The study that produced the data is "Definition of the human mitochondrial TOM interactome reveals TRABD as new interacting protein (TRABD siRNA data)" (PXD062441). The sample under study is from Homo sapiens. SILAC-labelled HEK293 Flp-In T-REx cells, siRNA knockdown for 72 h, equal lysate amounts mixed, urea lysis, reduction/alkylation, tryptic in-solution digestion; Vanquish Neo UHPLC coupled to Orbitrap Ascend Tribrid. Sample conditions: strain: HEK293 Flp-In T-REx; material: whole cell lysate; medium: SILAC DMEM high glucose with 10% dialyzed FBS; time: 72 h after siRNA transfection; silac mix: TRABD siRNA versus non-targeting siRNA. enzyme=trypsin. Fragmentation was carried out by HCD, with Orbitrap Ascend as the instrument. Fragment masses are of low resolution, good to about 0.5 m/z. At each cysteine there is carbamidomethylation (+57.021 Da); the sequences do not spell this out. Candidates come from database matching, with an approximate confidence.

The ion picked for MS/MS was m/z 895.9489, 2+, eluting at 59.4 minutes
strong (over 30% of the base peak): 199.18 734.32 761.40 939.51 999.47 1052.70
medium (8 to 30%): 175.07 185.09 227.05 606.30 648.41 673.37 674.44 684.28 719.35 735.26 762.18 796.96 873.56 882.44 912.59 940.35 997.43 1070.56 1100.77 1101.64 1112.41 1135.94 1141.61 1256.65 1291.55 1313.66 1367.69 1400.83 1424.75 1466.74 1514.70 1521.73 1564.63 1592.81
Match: TPAPGPEAASGEWELLR(+10.01)
Match confidence: 99%
Next best: none close
PTMs: a heavy SILAC label on R17
Molecular formula: C73[13C]6H121N17[15N]4O26
Monoisotopic mass: 1789.8874 Da
Mass error: -2.3 ppm
Share of listed intensity explained: 41%
Cleavages seen: 9 of 16
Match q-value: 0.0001
Protein: Separin (ESPL1, Q14674)
Residues whose order the peaks leave open: T1-P2, P6-E7, G11-L16
Annotated peaks: 185.09 is y1 | 912.59 is y7 | 999.47 is y8 | 1070.56 is y9 | 1141.61 is y10 | 1367.69 is y12 | 684.28 is y12(2+) | 1424.75 is y13 | 1521.73 is y14 | 761.40 is y14(2+) | 1592.81 is y15 | 796.96 is y15(2+) | 199.18 is b2